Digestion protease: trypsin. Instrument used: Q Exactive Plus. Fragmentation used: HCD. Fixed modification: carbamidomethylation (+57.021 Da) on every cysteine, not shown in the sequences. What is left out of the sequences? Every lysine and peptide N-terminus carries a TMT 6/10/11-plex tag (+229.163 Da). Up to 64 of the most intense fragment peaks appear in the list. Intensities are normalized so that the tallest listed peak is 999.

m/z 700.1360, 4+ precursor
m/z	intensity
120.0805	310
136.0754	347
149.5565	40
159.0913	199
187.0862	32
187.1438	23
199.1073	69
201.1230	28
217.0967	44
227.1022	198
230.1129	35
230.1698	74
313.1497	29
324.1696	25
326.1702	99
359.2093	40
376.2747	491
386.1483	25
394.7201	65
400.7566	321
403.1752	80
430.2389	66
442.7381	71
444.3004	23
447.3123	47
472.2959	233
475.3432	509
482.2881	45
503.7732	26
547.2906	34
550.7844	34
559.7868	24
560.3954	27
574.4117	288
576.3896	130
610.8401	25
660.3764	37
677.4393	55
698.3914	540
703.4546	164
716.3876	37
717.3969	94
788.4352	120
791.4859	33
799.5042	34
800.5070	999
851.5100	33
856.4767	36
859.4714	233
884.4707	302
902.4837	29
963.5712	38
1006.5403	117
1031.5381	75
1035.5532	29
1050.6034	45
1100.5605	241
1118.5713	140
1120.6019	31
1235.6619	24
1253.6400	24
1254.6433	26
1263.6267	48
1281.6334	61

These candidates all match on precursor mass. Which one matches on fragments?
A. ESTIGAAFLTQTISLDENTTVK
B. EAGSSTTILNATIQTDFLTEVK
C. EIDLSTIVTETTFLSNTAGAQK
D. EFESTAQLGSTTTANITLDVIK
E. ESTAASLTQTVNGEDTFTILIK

Option A. Matching b and y ions: 14 for A, 3 for B, 3 for C, 3 for D and 4 for E.

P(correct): 0.99
What each peak is:
Imm-F: 120.0805
whole tag: 230.1698
b1: 359.2093
y1: 376.2747
y2: 475.3432
b3: 547.2906
y3: 576.3896
b4: 660.3764
y4: 677.4393
b5: 717.3969
b6: 788.4352
y5: 791.4859
b7: 859.4714
b8: 1006.5403
y7: 1035.5532
y9: 1235.6619